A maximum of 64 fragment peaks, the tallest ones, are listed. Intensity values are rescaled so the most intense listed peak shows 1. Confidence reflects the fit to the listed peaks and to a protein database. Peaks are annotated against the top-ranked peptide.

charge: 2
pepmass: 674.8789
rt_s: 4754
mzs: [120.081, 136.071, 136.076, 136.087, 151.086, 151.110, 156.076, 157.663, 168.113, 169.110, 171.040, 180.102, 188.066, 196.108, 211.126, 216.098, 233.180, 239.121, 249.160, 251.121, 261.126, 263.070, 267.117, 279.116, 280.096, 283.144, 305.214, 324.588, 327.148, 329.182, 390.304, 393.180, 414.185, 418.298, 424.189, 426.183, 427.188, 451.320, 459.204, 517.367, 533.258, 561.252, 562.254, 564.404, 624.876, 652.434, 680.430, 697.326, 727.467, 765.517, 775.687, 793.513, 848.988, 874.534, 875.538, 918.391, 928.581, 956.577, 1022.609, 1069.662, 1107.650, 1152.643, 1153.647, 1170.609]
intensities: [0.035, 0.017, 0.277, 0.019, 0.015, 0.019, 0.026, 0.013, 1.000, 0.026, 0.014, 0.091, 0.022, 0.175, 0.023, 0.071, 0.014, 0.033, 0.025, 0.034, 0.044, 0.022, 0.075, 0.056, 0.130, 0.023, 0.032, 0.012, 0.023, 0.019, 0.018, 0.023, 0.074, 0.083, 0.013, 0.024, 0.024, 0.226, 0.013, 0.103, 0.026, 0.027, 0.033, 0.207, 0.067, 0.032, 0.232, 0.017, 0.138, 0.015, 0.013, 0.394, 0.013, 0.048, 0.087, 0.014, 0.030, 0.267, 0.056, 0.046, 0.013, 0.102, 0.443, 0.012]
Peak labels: 136.076 is Y immonium | 216.098 is y2-CH4SO | 263.070 is y2-NH3 | 280.096 is y2 | 305.214 is intact tag | 329.182 is y3-CH4SO | 390.304 is a1 | 393.180 is y3 | 418.298 is b1 | 424.189 is internal-YLM(ox) | 517.367 is b2 | 652.434 is a3 | 680.430 is b3 | 765.517 is a4 | 793.513 is b4 | 928.581 is a5 | 956.577 is b5 | 1069.662 is b6
Candidates, best first: {"(tmtpro)-LVYLYLM(ox)N": 0.99}
Mods: a TMTpro tag on the N-terminus and oxidation on M7 | Molecular formula: C58[13C]7H102N10[15N]2O16S | Error: -0.0 ppm | Intensity explained: 34% | Bonds covered: 6 of 7 | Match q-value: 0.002 | Measured neutral mass: 1347.743 Da | Peptide ends: one end was not made by the enzyme | Residues the ladder does not order: M7-N8

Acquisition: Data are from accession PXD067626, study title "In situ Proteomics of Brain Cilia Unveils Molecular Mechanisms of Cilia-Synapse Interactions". Sampled organism(s): Mus musculus. Conditions of this sample: extract: streptavidin-enriched biotinylated proteins; fraction: fraction 11. Digested with trypsin. Peptides were fragmented with HCD.